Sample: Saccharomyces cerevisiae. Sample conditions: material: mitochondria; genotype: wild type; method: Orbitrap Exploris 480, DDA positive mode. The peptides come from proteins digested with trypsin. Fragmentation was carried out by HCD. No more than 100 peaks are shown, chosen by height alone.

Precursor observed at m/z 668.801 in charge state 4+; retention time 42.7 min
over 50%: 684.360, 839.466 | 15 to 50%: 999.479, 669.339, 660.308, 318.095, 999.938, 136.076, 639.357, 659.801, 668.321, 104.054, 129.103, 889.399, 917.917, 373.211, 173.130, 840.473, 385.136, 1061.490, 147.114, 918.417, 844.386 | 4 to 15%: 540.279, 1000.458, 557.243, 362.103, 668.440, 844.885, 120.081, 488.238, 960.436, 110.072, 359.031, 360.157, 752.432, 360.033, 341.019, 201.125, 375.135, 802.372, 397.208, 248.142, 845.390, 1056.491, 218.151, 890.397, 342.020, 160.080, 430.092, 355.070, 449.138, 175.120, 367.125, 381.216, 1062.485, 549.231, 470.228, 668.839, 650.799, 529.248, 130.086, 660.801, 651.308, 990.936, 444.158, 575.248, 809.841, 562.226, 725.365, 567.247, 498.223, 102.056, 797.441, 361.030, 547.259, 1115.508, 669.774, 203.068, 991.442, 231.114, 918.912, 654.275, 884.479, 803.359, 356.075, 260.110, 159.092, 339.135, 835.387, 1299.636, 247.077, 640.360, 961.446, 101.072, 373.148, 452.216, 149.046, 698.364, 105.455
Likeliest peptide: LSDDMIYFSNEKDHHDSAWYAK
Confidence: 90%
Modifications: none
Calculated monoisotopic mass: 2671.1649 Da
Matched intensity: 28%
From protein: Ubiquinone biosynthesis protein COQ9, mitochondrial (COQ9, Q05779)
Location: 170-191
Species: Saccharomyces cerevisiae
Observed mass: 2671.175 Da
Stretches of unproven order: L1-S2, D3-M5, I6-Y7, S9-D16, S17-W19
Annotation: E immonium 102.056; M immonium 104.054; H immonium 110.072; F immonium 120.081; y_1-H2O 129.103; y_1-NH3 130.086; Y immonium 136.076; y_1 147.114; W immonium 159.092; a_2 173.130; b_2 201.125; y_2 218.151; int(SDD) 318.095; int(DDM) 362.103; y_3 381.216; int(SDDM) 449.138; b_5 562.226; y_6 725.365; y_14++ 844.386; y_14++ M+1 844.885; y_14++ M+2 845.390; y_15++ 917.917; y_15++ M+1 918.417; y_15++ M+2 918.912; y_8-NH3 960.436; y_8-NH3 M+1 961.446; y_16-NH3++ 990.936; y_16-NH3++ M+1 991.442
Probable co-eluting peptide: QFTASEFESYK, charge 2, m/z 668.81; its peaks: y_3 397.208; y_6 802.372; y_7 889.399; y_9 1061.490